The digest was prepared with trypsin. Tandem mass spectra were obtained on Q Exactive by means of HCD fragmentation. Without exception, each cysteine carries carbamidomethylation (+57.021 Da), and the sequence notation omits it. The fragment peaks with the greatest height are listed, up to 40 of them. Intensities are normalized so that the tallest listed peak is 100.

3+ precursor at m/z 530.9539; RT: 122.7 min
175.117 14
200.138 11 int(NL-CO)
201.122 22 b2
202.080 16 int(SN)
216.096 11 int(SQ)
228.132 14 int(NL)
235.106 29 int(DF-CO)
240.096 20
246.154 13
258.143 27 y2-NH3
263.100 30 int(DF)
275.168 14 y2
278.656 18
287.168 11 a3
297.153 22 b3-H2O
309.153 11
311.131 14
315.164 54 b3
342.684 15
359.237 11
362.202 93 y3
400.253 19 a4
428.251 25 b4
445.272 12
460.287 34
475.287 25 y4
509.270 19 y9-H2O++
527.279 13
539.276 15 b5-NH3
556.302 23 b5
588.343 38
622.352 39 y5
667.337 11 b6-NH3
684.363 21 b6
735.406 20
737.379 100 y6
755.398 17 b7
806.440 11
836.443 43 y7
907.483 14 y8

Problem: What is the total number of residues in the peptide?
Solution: Number of residues: 14.

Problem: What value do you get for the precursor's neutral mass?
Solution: The expression (m/z − 1.00728) × 3 evaluates to 1589.840 Da.

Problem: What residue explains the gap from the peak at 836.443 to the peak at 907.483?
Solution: The spacing comes out at 71.040. That corresponds to alanine (A), residue mass 71.037.

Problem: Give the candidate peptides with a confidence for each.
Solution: ISNLQQAVDFISQK
Est. probability: 0.99

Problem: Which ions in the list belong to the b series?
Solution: b2, b3, b4, b5, b6 and b7.